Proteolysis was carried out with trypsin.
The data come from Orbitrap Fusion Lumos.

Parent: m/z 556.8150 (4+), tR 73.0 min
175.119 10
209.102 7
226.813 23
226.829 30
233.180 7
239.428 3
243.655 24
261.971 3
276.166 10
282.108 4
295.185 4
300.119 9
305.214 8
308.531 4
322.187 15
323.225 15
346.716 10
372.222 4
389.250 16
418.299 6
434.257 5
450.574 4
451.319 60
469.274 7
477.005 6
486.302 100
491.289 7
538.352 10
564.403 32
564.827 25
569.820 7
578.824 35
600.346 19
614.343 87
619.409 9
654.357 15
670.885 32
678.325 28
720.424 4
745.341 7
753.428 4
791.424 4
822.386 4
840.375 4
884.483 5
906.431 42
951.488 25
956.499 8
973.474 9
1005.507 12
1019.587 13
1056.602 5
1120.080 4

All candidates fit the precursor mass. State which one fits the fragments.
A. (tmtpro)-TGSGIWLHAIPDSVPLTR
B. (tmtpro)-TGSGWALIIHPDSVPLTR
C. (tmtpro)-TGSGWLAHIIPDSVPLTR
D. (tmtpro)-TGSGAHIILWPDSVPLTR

(A)
b and y ions with a match: 11 for A, 7 for B, 8 for C and 7 for D.

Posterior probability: 0.99
Peak labels:
175.119 → y1
209.102 → HA internal
243.655 → y4^2
276.166 → y2
282.108 → PDS-H2O internal
300.119 → PDS internal
305.214 → whole tag
322.187 → LHA internal
372.222 → y3-NH3
389.250 → y3
469.274 → y4-NH3
486.302 → y4
569.820 → b8-H2O^2
578.824 → b8^2
614.343 → b9^2
670.885 → b10^2
720.424 → b5
884.483 → y8
1019.587 → b7